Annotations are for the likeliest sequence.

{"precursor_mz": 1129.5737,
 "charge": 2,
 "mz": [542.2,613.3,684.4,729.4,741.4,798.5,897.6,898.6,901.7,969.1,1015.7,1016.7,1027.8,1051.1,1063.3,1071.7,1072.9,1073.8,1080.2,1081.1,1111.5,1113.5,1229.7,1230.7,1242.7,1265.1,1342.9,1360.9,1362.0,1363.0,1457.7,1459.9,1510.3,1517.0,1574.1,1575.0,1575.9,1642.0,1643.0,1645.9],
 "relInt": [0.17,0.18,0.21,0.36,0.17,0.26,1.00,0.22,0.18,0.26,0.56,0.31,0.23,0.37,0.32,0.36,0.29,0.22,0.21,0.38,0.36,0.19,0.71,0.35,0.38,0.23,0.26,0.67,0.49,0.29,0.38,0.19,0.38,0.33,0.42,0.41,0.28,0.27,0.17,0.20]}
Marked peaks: y6 at 729.4; y8 at 901.7; y9 at 1015.7; y11 at 1229.7; y12 at 1360.9; y13 at 1459.9; y14 at 1517.0; y15 at 1574.1; y12-H2O at 1342.9; y9 isotope at 1016.7; y11 isotope at 1230.7; y12 isotope at 1362.0; y15 isotope at 1575.0
Proposed sequence: [Carbamyl]-AEEGIAAGGVMDVNTALQEVLK (prob. 0.30)
Precursor neutral mass: 2257.133 Da

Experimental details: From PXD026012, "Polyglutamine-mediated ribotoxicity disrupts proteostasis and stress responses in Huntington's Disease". Species listed for the study: Homo sapiens and Mus musculus. The sample: method: CID, ion trap MS/MS peak list (MaxQuant). enzyme=trypsin. Expect fragment mass errors of up to 0.5 m/z.